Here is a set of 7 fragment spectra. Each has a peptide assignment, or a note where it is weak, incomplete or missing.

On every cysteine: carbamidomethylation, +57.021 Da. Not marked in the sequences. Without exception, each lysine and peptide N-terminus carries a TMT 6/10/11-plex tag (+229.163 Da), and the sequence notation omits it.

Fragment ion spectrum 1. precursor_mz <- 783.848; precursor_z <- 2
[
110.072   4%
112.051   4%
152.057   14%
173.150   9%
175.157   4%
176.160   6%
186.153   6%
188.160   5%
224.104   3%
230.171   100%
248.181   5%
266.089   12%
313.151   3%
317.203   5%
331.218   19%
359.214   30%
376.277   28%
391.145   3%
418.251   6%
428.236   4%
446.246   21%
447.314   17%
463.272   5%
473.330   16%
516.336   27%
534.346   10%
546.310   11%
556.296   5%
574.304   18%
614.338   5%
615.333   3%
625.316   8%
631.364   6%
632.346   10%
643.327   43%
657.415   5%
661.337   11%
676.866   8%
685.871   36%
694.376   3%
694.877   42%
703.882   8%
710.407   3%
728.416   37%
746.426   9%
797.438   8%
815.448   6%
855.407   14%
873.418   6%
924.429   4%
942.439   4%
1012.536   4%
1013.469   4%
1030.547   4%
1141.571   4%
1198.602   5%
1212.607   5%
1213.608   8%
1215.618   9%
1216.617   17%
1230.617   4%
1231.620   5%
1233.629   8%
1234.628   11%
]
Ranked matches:
1) ESQS(ph)PDS(ph)AK: 0.99
Peak labels:
[
110.072   4% = unknown
112.051   4% = unknown
152.057   14% = unknown
173.150   9% = unknown
175.157   4% = unknown
176.160   6% = unknown
186.153   6% = unknown
188.160   5% = unknown
224.104   3% = unknown
230.171   100% = whole tag
248.181   5% = unknown
266.089   12% = unknown
313.151   3% = unknown
317.203   5% = unknown
331.218   19% = a1
359.214   30% = b1
376.277   28% = y1
391.145   3% = unknown
418.251   6% = a2
428.236   4% = b2-18
446.246   21% = b2
447.314   17% = y2
463.272   5% = unknown
473.330   16% = unknown
516.336   27% = y3-98
534.346   10% = unknown
546.310   11% = a3
556.296   5% = b3-18
574.304   18% = b3
614.338   5% = unknown
615.333   3% = unknown
625.316   8% = unknown
631.364   6% = y4-98
632.346   10% = unknown
643.327   43% = b4-98
657.415   5% = unknown
661.337   11% = unknown
676.866   8% = unknown
685.871   36% = unknown
694.376   3% = unknown
694.877   42% = unknown
703.882   8% = unknown
710.407   3% = unknown
728.416   37% = y5-98
746.426   9% = unknown
797.438   8% = unknown
815.448   6% = unknown
855.407   14% = b6-98
873.418   6% = unknown
924.429   4% = unknown
942.439   4% = unknown
1012.536   4% = unknown
1013.469   4% = unknown
1030.547   4% = unknown
1141.571   4% = unknown
1198.602   5% = unknown
1212.607   5% = unknown
1213.608   8% = unknown
1215.618   9% = unknown
1216.617   17% = unknown
1230.617   4% = unknown
1231.620   5% = unknown
1233.629   8% = unknown
1234.628   11% = unknown
]

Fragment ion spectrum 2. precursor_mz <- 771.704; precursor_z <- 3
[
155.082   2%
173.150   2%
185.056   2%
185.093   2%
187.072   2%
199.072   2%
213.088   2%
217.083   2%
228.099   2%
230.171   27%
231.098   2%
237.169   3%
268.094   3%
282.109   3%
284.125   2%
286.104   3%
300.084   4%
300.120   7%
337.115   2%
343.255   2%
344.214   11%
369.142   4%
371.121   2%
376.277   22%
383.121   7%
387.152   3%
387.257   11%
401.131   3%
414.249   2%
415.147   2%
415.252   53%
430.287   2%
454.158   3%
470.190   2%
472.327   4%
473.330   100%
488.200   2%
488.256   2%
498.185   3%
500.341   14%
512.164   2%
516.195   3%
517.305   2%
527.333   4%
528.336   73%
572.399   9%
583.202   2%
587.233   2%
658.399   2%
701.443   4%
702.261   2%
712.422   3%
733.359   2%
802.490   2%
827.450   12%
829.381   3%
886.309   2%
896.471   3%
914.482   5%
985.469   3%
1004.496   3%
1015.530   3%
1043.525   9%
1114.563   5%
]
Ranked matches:
1) NAIPSDSEADS(ph)DTEVPK: 0.95
Peak labels:
[
155.082   2% = unknown
173.150   2% = unknown
185.056   2% = unknown
185.093   2% = int. PS
187.072   2% = int. AD
199.072   2% = int. SE-18
213.088   2% = int. TE-18
217.083   2% = int. SE
228.099   2% = unknown
230.171   27% = whole tag
231.098   2% = int. TE
237.169   3% = y2^2
268.094   3% = unknown
282.109   3% = int. PSD-18
284.125   2% = unknown
286.104   3% = unknown
300.084   4% = unknown
300.120   7% = int. PSD
337.115   2% = unknown
343.255   2% = unknown
344.214   11% = b1
369.142   4% = unknown
371.121   2% = unknown
376.277   22% = y1
383.121   7% = unknown
387.152   3% = int. PSDS
387.257   11% = a2
401.131   3% = unknown
414.249   2% = unknown
415.147   2% = unknown
415.252   53% = b2
430.287   2% = unknown
454.158   3% = unknown
470.190   2% = unknown
472.327   4% = unknown
473.330   100% = y2
488.200   2% = unknown
488.256   2% = unknown
498.185   3% = unknown
500.341   14% = a3
512.164   2% = unknown
516.195   3% = int. PSDSE
517.305   2% = unknown
527.333   4% = unknown
528.336   73% = b3
572.399   9% = y3
583.202   2% = unknown
587.233   2% = int. PSDSEA
658.399   2% = unknown
701.443   4% = y4
702.261   2% = unknown
712.422   3% = b5
733.359   2% = unknown
802.490   2% = y5
827.450   12% = b6
829.381   3% = unknown
886.309   2% = unknown
896.471   3% = b7-18
914.482   5% = b7
985.469   3% = unknown
1004.496   3% = unknown
1015.530   3% = a8
1043.525   9% = b8
1114.563   5% = b9
]

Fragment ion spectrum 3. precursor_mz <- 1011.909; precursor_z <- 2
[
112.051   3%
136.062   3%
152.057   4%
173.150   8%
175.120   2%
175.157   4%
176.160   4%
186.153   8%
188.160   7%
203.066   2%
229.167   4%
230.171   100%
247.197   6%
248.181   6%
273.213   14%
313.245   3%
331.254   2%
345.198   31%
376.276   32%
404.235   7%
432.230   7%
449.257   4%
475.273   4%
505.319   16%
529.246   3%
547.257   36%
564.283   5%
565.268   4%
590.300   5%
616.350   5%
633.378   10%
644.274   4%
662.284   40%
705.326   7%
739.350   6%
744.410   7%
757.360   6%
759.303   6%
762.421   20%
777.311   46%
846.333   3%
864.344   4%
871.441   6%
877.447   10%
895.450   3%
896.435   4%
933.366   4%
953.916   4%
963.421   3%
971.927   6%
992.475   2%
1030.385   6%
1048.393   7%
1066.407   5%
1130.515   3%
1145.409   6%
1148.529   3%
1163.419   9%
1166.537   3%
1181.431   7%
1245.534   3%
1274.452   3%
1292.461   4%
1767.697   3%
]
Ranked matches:
1) DSDDDSS(ph)DDEQEK: 0.95
2) DSDDDS(ph)SDDEQEK: 0.05
Too few site-determining ions to place the modification firmly.
Peak labels (best match):
[
112.051   3% = unknown
136.062   3% = unknown
152.057   4% = unknown
173.150   8% = unknown
175.120   2% = unknown
175.157   4% = unknown
176.160   4% = unknown
186.153   8% = unknown
188.160   7% = unknown
203.066   2% = int. SD
229.167   4% = unknown
230.171   100% = whole tag
247.197   6% = unknown
248.181   6% = unknown
273.213   14% = unknown
313.245   3% = unknown
331.254   2% = unknown
345.198   31% = b1
376.276   32% = y1
404.235   7% = a2
432.230   7% = b2
449.257   4% = unknown
475.273   4% = unknown
505.319   16% = y2
529.246   3% = b3-18
547.257   36% = b3
564.283   5% = unknown
565.268   4% = unknown
590.300   5% = unknown
616.350   5% = y3-17
633.378   10% = y3
644.274   4% = b4-18
662.284   40% = b4
705.326   7% = unknown
739.350   6% = unknown
744.410   7% = y4-18
757.360   6% = unknown
759.303   6% = b5-18
762.421   20% = y4
777.311   46% = b5
846.333   3% = b6-18
864.344   4% = b6
871.441   6% = unknown
877.447   10% = y5
895.450   3% = unknown
896.435   4% = unknown
933.366   4% = b7-98
953.916   4% = unknown
963.421   3% = unknown
971.927   6% = unknown
992.475   2% = y6
1030.385   6% = unknown
1048.393   7% = b8-98
1066.407   5% = unknown
1130.515   3% = unknown
1145.409   6% = unknown
1148.529   3% = y8-98
1163.419   9% = b9-98
1166.537   3% = unknown
1181.431   7% = unknown
1245.534   3% = unknown
1274.452   3% = unknown
1292.461   4% = b10-98
1767.697   3% = unknown
]

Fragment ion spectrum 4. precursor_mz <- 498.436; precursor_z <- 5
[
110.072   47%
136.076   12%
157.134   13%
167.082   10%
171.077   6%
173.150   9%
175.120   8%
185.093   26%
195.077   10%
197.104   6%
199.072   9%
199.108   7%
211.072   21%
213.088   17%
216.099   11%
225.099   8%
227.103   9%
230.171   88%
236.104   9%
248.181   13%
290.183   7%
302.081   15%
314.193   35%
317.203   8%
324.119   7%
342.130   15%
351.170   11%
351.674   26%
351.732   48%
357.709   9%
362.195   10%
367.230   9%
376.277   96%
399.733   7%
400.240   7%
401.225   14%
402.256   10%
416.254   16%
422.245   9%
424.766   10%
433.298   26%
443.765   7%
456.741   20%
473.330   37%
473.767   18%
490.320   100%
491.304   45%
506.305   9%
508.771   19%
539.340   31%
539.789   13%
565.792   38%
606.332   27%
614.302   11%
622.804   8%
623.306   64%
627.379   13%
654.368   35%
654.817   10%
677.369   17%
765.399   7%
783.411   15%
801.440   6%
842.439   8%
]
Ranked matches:
1) KDEDS(ph)DDESQSSHGGK: 0.99
Peak labels:
[
110.072   47% = imm. H
136.076   12% = unknown
157.134   13% = unknown
167.082   10% = unknown
171.077   6% = unknown
173.150   9% = unknown
175.120   8% = unknown
185.093   26% = unknown
195.077   10% = unknown
197.104   6% = int. SH-28
199.072   9% = unknown
199.108   7% = unknown
211.072   21% = unknown
213.088   17% = unknown
216.099   11% = int. SQ
225.099   8% = int. SH
227.103   9% = unknown
230.171   88% = whole tag
236.104   9% = unknown
248.181   13% = unknown
290.183   7% = unknown
302.081   15% = unknown
314.193   35% = y4^2
317.203   8% = unknown
324.119   7% = unknown
342.130   15% = unknown
351.170   11% = unknown
351.674   26% = unknown
351.732   48% = b2^2
357.709   9% = y5^2
362.195   10% = unknown
367.230   9% = unknown
376.277   96% = y1
399.733   7% = unknown
400.240   7% = unknown
401.225   14% = y6^2
402.256   10% = unknown
416.254   16% = b3^2
422.245   9% = unknown
424.766   10% = unknown
433.298   26% = y2
443.765   7% = unknown
456.741   20% = y7-17^2
473.330   37% = unknown
473.767   18% = b4^2
490.320   100% = y3
491.304   45% = unknown
506.305   9% = unknown
508.771   19% = y8^2
539.340   31% = unknown
539.789   13% = unknown
565.792   38% = b6-98^2
606.332   27% = unknown
614.302   11% = unknown
622.804   8% = unknown
623.306   64% = b7-98^2
627.379   13% = y4
654.368   35% = unknown
654.817   10% = unknown
677.369   17% = unknown
765.399   7% = unknown
783.411   15% = unknown
801.440   6% = y6
842.439   8% = unknown
]

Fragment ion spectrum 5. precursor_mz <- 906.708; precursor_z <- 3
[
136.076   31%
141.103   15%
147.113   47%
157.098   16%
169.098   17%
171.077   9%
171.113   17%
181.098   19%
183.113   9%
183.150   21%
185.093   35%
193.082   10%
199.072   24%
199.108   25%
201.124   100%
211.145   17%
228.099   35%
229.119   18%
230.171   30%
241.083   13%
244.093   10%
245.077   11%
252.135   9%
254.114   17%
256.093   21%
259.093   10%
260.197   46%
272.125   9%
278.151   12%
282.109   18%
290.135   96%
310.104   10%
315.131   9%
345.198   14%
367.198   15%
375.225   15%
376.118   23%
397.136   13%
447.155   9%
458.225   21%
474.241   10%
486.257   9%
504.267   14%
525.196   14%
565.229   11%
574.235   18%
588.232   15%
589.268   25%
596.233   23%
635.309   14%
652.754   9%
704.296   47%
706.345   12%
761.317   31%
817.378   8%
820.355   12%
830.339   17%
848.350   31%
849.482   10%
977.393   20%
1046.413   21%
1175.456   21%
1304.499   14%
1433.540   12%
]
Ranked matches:
1) DEDDGSES(ph)EEEYSAPLPTPAPSS: 0.98
Peak labels:
[
136.076   31% = imm. Y
141.103   15% = unknown
147.113   47% = unknown
157.098   16% = unknown
169.098   17% = unknown
171.077   9% = unknown
171.113   17% = unknown
181.098   19% = unknown
183.113   9% = unknown
183.150   21% = unknown
185.093   35% = unknown
193.082   10% = y2
199.072   24% = unknown
199.108   25% = unknown
201.124   100% = unknown
211.145   17% = unknown
228.099   35% = unknown
229.119   18% = unknown
230.171   30% = whole tag
241.083   13% = unknown
244.093   10% = unknown
245.077   11% = unknown
252.135   9% = unknown
254.114   17% = unknown
256.093   21% = unknown
259.093   10% = unknown
260.197   46% = unknown
272.125   9% = y3-18
278.151   12% = unknown
282.109   18% = unknown
290.135   96% = y3
310.104   10% = unknown
315.131   9% = unknown
345.198   14% = b1
367.198   15% = int. PTPA
375.225   15% = unknown
376.118   23% = unknown
397.136   13% = unknown
447.155   9% = unknown
458.225   21% = y5
474.241   10% = b2
486.257   9% = unknown
504.267   14% = unknown
525.196   14% = unknown
565.229   11% = unknown
574.235   18% = unknown
588.232   15% = unknown
589.268   25% = b3
596.233   23% = unknown
635.309   14% = unknown
652.754   9% = unknown
704.296   47% = b4
706.345   12% = unknown
761.317   31% = b5
817.378   8% = unknown
820.355   12% = a6
830.339   17% = b6-18
848.350   31% = b6
849.482   10% = unknown
977.393   20% = b7
1046.413   21% = b8-98
1175.456   21% = b9-98
1304.499   14% = b10-98
1433.540   12% = b11-98
]

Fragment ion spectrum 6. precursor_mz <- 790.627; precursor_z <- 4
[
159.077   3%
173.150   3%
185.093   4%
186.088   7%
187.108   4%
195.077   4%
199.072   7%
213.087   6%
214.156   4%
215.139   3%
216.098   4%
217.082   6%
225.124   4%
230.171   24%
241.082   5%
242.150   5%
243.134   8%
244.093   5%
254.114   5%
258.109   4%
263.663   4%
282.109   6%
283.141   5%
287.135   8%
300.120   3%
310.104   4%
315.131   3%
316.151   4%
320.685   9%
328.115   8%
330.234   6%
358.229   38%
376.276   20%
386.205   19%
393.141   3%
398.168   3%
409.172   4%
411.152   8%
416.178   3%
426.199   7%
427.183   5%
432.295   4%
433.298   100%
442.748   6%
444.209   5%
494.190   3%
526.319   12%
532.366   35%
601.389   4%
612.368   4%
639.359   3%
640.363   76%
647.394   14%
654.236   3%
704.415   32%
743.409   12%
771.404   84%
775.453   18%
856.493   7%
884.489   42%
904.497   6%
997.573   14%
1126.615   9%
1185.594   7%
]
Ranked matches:
1) QPANMILETGQES(ph)ETTSEEAGDVGK: 0.30
2) QPANMILETGQESETTS(ph)EEAGDVGK: 0.25
3) QPANMILETGQESETT(ph)SEEAGDVGK: 0.15
4) QPANMILETGQESET(ph)TSEEAGDVGK: 0.15
Too few site-determining ions to place the modification firmly.
Peak labels (best match):
[
159.077   3% = int. TG
173.150   3% = unknown
185.093   4% = unknown
186.088   7% = int. AN
187.108   4% = unknown
195.077   4% = unknown
199.072   7% = int. SE-18
213.087   6% = unknown
214.156   4% = unknown
215.139   3% = int. LE-28
216.098   4% = unknown
217.082   6% = int. SE
225.124   4% = int. LE-18
230.171   24% = whole tag
241.082   5% = unknown
242.150   5% = unknown
243.134   8% = int. LE
244.093   5% = int. AGD
254.114   5% = unknown
258.109   4% = int. QE
263.663   4% = unknown
282.109   6% = unknown
283.141   5% = int. PAN
287.135   8% = int. TGQ
300.120   3% = unknown
310.104   4% = unknown
315.131   3% = int. GQE
316.151   4% = unknown
320.685   9% = unknown
328.115   8% = unknown
330.234   6% = a1
358.229   38% = b1
376.276   20% = y1
386.205   19% = unknown
393.141   3% = unknown
398.168   3% = unknown
409.172   4% = unknown
411.152   8% = unknown
416.178   3% = int. ETGQ
426.199   7% = unknown
427.183   5% = unknown
432.295   4% = unknown
433.298   100% = y2
442.748   6% = unknown
444.209   5% = unknown
494.190   3% = unknown
526.319   12% = b3
532.366   35% = y3
601.389   4% = unknown
612.368   4% = a4
639.359   3% = unknown
640.363   76% = b4
647.394   14% = y4
654.236   3% = unknown
704.415   32% = y5
743.409   12% = a5
771.404   84% = b5
775.453   18% = y6
856.493   7% = a6
884.489   42% = b6
904.497   6% = y7
997.573   14% = b7
1126.615   9% = b8
1185.594   7% = unknown
]

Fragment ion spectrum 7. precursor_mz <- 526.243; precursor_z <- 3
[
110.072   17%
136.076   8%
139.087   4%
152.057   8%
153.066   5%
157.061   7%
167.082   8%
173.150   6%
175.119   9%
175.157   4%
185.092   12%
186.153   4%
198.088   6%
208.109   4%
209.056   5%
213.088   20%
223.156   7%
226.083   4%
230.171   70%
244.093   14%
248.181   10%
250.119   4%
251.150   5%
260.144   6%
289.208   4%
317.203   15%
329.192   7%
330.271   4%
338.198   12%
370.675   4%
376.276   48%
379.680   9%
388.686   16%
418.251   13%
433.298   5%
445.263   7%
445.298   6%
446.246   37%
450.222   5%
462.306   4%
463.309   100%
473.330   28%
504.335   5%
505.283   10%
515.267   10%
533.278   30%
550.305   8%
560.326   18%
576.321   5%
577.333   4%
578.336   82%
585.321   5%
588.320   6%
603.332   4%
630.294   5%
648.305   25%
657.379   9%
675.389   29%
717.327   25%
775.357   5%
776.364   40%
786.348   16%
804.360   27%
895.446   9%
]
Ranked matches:
1) SESDSS(ph)PDSK: 0.60
2) SESDS(ph)SPDSK: 0.35
Too few site-determining ions to place the modification firmly.
Peak labels (best match):
[
110.072   17% = unknown
136.076   8% = unknown
139.087   4% = unknown
152.057   8% = unknown
153.066   5% = unknown
157.061   7% = unknown
167.082   8% = unknown
173.150   6% = unknown
175.119   9% = unknown
175.157   4% = unknown
185.092   12% = int. PD-28
186.153   4% = unknown
198.088   6% = unknown
208.109   4% = unknown
209.056   5% = unknown
213.088   20% = int. PD
223.156   7% = y2-18^2
226.083   4% = unknown
230.171   70% = whole tag
244.093   14% = unknown
248.181   10% = unknown
250.119   4% = unknown
251.150   5% = unknown
260.144   6% = unknown
289.208   4% = a1
317.203   15% = b1
329.192   7% = y4-18^2
330.271   4% = unknown
338.198   12% = y4^2
370.675   4% = unknown
376.276   48% = y1
379.680   9% = unknown
388.686   16% = unknown
418.251   13% = a2
433.298   5% = unknown
445.263   7% = unknown
445.298   6% = y2-18
446.246   37% = b2
450.222   5% = unknown
462.306   4% = unknown
463.309   100% = y2
473.330   28% = unknown
504.335   5% = unknown
505.283   10% = a3
515.267   10% = b3-18
533.278   30% = b3
550.305   8% = unknown
560.326   18% = y3-18
576.321   5% = unknown
577.333   4% = unknown
578.336   82% = y3
585.321   5% = unknown
588.320   6% = unknown
603.332   4% = unknown
630.294   5% = b4-18
648.305   25% = b4
657.379   9% = y4-18
675.389   29% = y4
717.327   25% = b5-18
775.357   5% = unknown
776.364   40% = unknown
786.348   16% = unknown
804.360   27% = b6-98
895.446   9% = unknown
]

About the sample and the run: The sample under study is from Mus musculus.